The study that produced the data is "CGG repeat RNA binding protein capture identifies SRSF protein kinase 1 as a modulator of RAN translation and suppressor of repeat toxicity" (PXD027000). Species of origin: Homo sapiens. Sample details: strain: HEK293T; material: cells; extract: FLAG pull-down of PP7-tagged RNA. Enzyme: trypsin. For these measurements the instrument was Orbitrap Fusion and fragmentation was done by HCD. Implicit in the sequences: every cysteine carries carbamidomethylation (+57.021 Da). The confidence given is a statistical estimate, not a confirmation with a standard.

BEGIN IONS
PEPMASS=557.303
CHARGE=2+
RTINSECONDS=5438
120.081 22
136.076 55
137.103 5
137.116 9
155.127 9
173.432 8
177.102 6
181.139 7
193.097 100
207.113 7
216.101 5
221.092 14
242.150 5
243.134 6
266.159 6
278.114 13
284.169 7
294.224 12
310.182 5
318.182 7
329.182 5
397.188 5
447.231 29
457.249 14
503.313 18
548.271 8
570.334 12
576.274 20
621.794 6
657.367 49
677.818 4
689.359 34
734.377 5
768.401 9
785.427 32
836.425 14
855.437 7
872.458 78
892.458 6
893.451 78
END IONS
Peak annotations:
- 120.081: F immonium
- 181.139: y1
- 242.150: b3
- 310.182: y2
- 329.182: b4
- 570.334: y4
- 768.401: y6-NH3
- 785.427: y6
- 855.437: y7-NH3
- 872.458: y7
Candidate sequences: {"AGLSQSLFER(+6)": "99%"}
Modified residues: a heavy SILAC label on R10; Molecular formula: C42[13C]6H78N14O16; Calculated monoisotopic mass: 1112.5922 Da; Cleavages seen: 5 of 9; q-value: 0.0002; From protein: Regulator of nonsense transcripts 1 (UPF1, Q92900); Residues: 689-698; Species: Homo sapiens; Observed mass: 1112.591 Da; Residues whose order the peaks leave open: A1-L3, Q5-S6, L7-F8